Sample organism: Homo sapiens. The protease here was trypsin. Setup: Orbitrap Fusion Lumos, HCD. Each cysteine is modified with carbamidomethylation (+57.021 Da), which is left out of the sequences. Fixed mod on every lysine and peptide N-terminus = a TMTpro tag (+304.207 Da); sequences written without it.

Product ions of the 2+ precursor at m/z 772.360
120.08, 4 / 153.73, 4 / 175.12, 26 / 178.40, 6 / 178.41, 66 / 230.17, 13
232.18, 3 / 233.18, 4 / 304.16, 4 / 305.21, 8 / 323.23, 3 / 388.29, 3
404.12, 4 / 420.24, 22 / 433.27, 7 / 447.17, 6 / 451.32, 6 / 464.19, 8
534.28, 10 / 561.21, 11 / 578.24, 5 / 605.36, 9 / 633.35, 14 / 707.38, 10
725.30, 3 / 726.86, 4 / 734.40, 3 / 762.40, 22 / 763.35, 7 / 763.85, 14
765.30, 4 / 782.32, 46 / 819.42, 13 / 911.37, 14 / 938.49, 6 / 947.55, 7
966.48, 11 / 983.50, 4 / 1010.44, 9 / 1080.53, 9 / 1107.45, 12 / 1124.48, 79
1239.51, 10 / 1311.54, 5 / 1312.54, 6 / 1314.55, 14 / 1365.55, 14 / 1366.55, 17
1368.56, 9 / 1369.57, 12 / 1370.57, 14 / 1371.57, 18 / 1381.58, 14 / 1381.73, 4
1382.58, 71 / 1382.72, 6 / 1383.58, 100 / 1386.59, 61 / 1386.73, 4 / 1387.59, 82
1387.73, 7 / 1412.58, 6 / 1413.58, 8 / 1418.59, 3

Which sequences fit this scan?
DNVEGFNCER
Estimated confidence: 99%

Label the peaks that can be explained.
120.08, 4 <immonium F> / 153.73, 4 <unassigned> / 175.12, 26 <y1> / 178.40, 6 <unassigned> / 178.41, 66 <unassigned> / 230.17, 13 <unassigned>
232.18, 3 <unassigned> / 233.18, 4 <unassigned> / 304.16, 4 <y2> / 305.21, 8 <whole tag> / 323.23, 3 <unassigned> / 388.29, 3 <unassigned>
404.12, 4 <internal NCE> / 420.24, 22 <b1> / 433.27, 7 <unassigned> / 447.17, 6 <y3-NH3> / 451.32, 6 <unassigned> / 464.19, 8 <y3>
534.28, 10 <b2> / 561.21, 11 <y4-NH3> / 578.24, 5 <y4> / 605.36, 9 <a3> / 633.35, 14 <b3> / 707.38, 10 <unassigned>
725.30, 3 <y5> / 726.86, 4 <unassigned> / 734.40, 3 <a4> / 762.40, 22 <b4> / 763.35, 7 <parent-H2O++> / 763.85, 14 <parent-NH3++>
765.30, 4 <y6-NH3> / 782.32, 46 <y6> / 819.42, 13 <b5> / 911.37, 14 <y7> / 938.49, 6 <a6> / 947.55, 7 <unassigned>
966.48, 11 <b6> / 983.50, 4 <unassigned> / 1010.44, 9 <y8> / 1080.53, 9 <b7> / 1107.45, 12 <y9-NH3> / 1124.48, 79 <y9>
1239.51, 10 <unassigned> / 1311.54, 5 <unassigned> / 1312.54, 6 <unassigned> / 1314.55, 14 <unassigned> / 1365.55, 14 <unassigned> / 1366.55, 17 <unassigned>
1368.56, 9 <unassigned> / 1369.57, 12 <unassigned> / 1370.57, 14 <unassigned> / 1371.57, 18 <unassigned> / 1381.58, 14 <unassigned> / 1381.73, 4 <unassigned>
1382.58, 71 <unassigned> / 1382.72, 6 <unassigned> / 1383.58, 100 <unassigned> / 1386.59, 61 <unassigned> / 1386.73, 4 <unassigned> / 1387.59, 82 <unassigned>
1387.73, 7 <unassigned> / 1412.58, 6 <unassigned> / 1413.58, 8 <unassigned> / 1418.59, 3 <unassigned>

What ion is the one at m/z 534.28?
Identity of m/z 534.28: b2 - the first 2 residues (DN), charge 1+.

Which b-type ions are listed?
b1, b2, b3, b4, b5, b6 and b7.

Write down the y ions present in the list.
y1, y2, y3, y4, y5, y6, y7, y8 and y9.